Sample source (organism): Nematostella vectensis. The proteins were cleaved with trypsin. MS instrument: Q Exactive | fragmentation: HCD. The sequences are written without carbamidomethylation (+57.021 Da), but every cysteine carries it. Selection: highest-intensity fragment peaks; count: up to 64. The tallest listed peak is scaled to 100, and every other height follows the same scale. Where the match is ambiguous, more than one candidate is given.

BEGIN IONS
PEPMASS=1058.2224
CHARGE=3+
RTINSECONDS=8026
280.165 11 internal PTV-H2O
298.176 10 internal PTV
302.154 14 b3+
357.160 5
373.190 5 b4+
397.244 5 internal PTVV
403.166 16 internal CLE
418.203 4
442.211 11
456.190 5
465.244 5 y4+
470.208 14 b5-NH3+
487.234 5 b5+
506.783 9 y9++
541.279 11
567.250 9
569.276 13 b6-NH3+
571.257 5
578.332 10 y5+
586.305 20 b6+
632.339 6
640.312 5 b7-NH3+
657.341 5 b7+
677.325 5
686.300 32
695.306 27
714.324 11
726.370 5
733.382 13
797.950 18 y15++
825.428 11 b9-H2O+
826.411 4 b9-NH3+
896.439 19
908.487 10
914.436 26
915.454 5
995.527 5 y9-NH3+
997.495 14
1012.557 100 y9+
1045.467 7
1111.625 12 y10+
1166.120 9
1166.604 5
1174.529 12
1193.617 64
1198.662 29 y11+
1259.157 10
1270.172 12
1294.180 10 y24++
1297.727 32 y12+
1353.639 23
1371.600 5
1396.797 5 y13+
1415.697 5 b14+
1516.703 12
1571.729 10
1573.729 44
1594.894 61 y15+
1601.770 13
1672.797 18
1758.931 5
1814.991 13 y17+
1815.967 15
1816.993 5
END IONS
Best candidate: MGIANVASVCLEIGYPTVVSVPHSIINGFK (confidence 99%)
Modified residues: only the fixed ones
Chemical formula: C143H230N36O41S2
Calculated mass: 3171.6461 Da
Matched intensity: 48%
Source protein: 60S acidic ribosomal protein P0 (NEMVEDRAFT_v1g237425, A7SQ36)
Organism: Nematostella vectensis
Observed mass: 3171.645 Da
Order not fixed by the main ion series: M1-I3, S8-I13, P16-T17, P22-I25, N27-K30